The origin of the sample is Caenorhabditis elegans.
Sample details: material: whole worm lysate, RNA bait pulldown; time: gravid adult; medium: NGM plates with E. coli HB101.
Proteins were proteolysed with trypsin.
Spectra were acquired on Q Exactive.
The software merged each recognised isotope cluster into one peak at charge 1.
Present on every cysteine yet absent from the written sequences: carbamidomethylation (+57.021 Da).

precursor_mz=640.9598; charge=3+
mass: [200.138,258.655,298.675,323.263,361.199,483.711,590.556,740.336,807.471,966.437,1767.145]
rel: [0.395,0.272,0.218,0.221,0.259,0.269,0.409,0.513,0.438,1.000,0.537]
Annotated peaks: 361.199 [y2 +WR], 740.336 [y5 +YSE], 966.437 [y7 +PE], 483.711 [y7^2+]
First choice: EEVSFYSLPEYSEWR
Confidence: about even